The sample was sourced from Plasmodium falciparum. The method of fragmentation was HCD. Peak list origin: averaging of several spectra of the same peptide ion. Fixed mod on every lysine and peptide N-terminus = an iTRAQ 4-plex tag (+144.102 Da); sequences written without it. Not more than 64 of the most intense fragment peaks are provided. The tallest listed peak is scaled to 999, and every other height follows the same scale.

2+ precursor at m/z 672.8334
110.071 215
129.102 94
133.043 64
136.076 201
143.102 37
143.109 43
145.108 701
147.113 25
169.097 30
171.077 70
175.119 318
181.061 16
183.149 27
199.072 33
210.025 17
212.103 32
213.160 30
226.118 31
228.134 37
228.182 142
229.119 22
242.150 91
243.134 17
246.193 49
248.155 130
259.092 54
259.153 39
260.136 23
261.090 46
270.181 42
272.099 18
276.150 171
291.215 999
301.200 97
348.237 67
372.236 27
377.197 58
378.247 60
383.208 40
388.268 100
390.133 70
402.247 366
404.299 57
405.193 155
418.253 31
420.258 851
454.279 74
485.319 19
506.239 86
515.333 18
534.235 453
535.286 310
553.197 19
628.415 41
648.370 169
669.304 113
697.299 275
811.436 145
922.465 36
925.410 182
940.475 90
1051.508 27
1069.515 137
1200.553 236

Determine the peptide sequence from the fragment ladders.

Precursor (2+) at m/z 672.8334: neutral mass 1343.652 Da.

From the C-terminus, the y series, with water plus one proton (19.018) as its origin:
y1 291.215: +272.197 = K(+144.10)
y2 420.258: +129.043 = E
y3 535.286: +115.028 = D
y4 648.370: +113.084 = L/I
y5 811.436: +163.066 = Y
y6 940.475: +129.039 = E
y7 1069.515: +129.040 = E
Subtract the last y ion from the whole peptide (MH+): 275.14 = M with the terminal +144.10

b series, N-terminal end first, starting from the mass of a proton (1.007):
b1 276.150: +275.143 = M with the terminal +144.10
b2 405.193: +129.043 = E
b3 534.235: +129.042 = E
b4 697.299: +163.064 = Y
b6 925.410: +228.111 = a gap that fits D + L/I, or E + V, or M + P (order open)
Gap between the last b ion and the whole peptide (MH+, less water): 401.24 = a gap that fits E + K(+144.10) (order open)

The matched sequence, MEEYIDEK, has a theoretical mass of 1343.652 Da. These steps cannot tell L from I.

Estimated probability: 99%
Identified fragments:
  136.076 Imm-Y
  145.108 cleaved tag
  229.119 int(ID)
  248.155 a(1)
  259.092 int(EE)
  276.150 b(1)
  291.215 y(1)
  377.197 a(2)
  402.247 y(2)-H2O
  405.193 b(2)
  420.258 y(2)
  506.239 a(3)
  534.235 b(3)
  535.286 y(3)
  648.370 y(4)
  669.304 a(4)
  697.299 b(4)
  811.436 y(5)
  922.465 y(6)-H2O
  925.410 b(6)
  940.475 y(6)
  1051.508 y(7)-H2O
  1069.515 y(7)